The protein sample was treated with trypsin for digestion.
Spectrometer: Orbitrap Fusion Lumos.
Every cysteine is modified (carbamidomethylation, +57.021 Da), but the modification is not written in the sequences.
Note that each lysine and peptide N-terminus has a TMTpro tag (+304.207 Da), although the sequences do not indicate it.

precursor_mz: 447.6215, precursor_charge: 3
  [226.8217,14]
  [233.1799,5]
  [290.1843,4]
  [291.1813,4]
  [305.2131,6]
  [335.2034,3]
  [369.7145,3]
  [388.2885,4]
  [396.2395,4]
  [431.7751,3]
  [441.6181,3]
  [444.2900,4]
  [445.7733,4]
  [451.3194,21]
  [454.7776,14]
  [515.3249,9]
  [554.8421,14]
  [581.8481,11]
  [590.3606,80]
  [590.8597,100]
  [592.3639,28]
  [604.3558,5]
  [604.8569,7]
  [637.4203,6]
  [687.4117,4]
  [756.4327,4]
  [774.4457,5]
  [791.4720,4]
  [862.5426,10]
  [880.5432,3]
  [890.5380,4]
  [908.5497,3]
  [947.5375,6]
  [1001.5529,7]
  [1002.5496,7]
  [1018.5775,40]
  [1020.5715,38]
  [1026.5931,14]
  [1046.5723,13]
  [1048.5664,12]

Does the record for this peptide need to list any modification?
No, none to report.

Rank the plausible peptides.
RAATSVK
Match confidence: very high

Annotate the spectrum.
y1 at 451.3194; a6 at 862.5426; b2-NH3 at 515.3249; whole tag at 305.2131; y3 at 637.4203; b5-NH3 at 774.4457; b6 2+ at 445.7733; b4-NH3 at 687.4117; b6 at 890.5380; b5 at 791.4720; b5 2+ at 396.2395; y6 at 880.5432; parent-H2O 3+ at 441.6181

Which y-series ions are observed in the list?
y1, y3 and y6.

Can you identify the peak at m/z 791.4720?
The peak at m/z 791.4720 is the ion b5, which here means the first 5 residues (RAATS), charge 1+.